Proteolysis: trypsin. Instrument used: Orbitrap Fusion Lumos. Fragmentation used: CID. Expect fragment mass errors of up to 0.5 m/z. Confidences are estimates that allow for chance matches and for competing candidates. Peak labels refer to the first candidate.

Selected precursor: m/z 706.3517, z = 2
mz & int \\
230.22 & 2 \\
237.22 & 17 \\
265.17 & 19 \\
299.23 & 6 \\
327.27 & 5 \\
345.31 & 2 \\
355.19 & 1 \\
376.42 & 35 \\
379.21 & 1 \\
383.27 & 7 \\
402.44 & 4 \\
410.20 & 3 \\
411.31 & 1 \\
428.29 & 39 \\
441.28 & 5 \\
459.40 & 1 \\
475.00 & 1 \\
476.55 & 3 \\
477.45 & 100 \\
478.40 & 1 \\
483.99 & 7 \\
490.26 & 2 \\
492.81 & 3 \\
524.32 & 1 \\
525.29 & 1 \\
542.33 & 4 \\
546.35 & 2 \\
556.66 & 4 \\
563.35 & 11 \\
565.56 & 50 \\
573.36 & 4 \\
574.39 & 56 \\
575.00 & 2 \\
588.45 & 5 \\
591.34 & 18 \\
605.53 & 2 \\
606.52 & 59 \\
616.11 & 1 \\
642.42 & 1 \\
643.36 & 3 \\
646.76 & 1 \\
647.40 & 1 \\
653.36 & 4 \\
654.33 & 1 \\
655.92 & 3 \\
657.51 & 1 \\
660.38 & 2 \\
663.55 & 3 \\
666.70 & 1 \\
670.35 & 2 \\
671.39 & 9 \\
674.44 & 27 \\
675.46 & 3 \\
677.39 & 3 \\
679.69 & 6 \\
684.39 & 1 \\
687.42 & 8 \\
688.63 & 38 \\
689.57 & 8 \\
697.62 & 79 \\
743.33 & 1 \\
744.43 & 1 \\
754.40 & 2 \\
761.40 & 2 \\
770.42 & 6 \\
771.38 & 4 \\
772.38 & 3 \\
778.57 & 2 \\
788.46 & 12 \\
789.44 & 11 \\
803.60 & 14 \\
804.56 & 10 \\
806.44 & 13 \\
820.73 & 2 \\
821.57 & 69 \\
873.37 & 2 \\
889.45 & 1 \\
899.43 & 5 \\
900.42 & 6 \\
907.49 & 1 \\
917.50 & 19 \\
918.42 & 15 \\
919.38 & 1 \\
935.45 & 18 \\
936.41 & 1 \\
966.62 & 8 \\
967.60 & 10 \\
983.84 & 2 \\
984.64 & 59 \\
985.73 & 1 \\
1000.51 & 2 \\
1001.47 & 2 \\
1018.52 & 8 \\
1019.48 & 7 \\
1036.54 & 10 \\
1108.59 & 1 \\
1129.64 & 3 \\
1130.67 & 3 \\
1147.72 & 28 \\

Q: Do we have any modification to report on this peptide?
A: Yes, the following: a TMT 6/10/11-plex tag on K9.

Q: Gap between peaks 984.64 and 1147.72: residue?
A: The spacing comes out at 163.08. That corresponds to tyrosine (Y), residue mass 163.06.

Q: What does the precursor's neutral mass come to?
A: With 1.00728 as the proton mass, (m/z − 1.00728) × 2 = 1410.689 Da.

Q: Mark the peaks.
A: {"y2": 477.45, "precursor-H2O^2": 697.62, "y5": 821.57, "y3": 606.52, "y6": 984.64, "y7^2": 574.39, "y7-H2O^2": 565.56, "b3": 428.29, "y1": 376.42, "y7": 1147.72, "b7-H2O": 917.50, "b2": 265.17, "b7": 935.45, "b4": 591.34, "a2": 237.22, "y5-H2O": 803.60, "b6": 806.44, "b6-H2O": 788.46, "a4": 563.35, "y6-NH3": 967.60, "b8": 1036.54, "b8-H2O": 1018.52, "b5-H2O": 687.42, "y6-H2O": 966.62, "y3-H2O": 588.45, "b4-H2O": 573.36, "y7-NH3": 1130.67, "y8^2": 655.92, "b3-H2O": 410.20, "y7-H2O": 1129.64, "a5": 677.39, "y6 iso1": 985.73, "b7 iso1": 936.41, "y2 iso1": 478.40}

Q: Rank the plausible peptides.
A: TYYYNTETK(tmt)
Chance of being right: 0.99

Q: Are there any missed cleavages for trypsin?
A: It has none.